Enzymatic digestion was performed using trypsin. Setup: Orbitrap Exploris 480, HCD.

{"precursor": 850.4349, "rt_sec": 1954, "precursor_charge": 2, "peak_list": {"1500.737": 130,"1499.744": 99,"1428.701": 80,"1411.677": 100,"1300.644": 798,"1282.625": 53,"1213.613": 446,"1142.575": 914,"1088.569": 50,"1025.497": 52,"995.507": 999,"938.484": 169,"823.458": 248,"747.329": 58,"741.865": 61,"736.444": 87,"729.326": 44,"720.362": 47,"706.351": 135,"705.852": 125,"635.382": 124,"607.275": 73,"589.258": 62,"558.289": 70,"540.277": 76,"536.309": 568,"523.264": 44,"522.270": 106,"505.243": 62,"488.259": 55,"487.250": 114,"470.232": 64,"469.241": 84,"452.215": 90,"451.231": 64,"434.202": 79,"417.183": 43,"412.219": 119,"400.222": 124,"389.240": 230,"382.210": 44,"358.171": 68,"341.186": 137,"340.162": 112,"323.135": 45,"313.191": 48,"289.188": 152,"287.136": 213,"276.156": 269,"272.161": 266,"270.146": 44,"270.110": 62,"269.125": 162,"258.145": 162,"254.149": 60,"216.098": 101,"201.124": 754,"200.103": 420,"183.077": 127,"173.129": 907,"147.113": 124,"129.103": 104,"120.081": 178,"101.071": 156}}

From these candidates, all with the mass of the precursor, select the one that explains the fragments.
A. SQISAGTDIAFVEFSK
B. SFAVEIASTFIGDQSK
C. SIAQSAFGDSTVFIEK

Select C (SIAQSAFGDSTVFIEK). Counting the matched b and y ions gives 4 for A, 1 for B and 18 for C.

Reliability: 99%
Matched peaks: imm(Q) 101.071, imm(F) 120.081, y1-H2O+ 129.103, y1+ 147.113, a2+ 173.129, int AQ 200.103, b2+ 201.124, int QS 216.098, b3-H2O+ 254.149, y2-H2O+ 258.145, int AQS-H2O 269.125, b3+ 272.161, y2+ 276.156, int AQS 287.136, int AQSA 358.171, b4-H2O+ 382.210, y3+ 389.240, b4+ 400.222, int QSAF 434.202, b5-H2O+ 469.241, b5+ 487.250, y4+ 536.309, b6-H2O+ 540.277, b6+ 558.289, y5+ 635.382, y13-H2O++ 705.852, y13-H2O++ M+1 706.351, y14-NH3++ 741.865, y7+ 823.458, y8+ 938.484, y9+ 995.507, y10+ 1142.575, y11+ 1213.613, y12-H2O+ 1282.625, y12+ 1300.644, y13-NH3+ 1411.677, y13+ 1428.701, y14+ 1499.744, y14+ M+1 1500.737